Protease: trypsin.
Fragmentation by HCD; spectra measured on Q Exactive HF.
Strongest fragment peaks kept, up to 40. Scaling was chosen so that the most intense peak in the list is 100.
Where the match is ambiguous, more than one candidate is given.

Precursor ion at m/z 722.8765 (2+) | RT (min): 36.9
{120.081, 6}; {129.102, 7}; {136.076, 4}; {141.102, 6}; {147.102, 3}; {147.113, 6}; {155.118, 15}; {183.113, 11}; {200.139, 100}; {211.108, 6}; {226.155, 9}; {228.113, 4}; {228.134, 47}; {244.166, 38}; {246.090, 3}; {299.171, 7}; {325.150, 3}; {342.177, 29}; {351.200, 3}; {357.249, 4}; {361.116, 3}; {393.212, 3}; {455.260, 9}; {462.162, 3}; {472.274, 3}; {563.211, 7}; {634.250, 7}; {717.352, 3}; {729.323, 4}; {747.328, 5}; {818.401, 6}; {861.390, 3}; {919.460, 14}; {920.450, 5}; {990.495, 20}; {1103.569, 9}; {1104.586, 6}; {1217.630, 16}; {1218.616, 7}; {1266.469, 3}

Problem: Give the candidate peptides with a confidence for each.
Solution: {"NINLATTNMDIPK": "99%"}

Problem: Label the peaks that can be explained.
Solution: 129.102 -> y1-H2O, 147.113 -> y1, 200.139 -> a2, 211.108 -> b2-NH3, 226.155 -> y2-H2O, 228.134 -> b2, 244.166 -> y2, 246.090 -> internal-NM, 299.171 -> internal-NLA, 325.150 -> b3-NH3, 342.177 -> b3, 357.249 -> y3, 361.116 -> internal-NMD, 455.260 -> b4, 462.162 -> internal-TNMD, 472.274 -> y4, 717.352 -> y6, 818.401 -> y7, 919.460 -> y8, 990.495 -> y9, 1103.569 -> y10, 1217.630 -> y11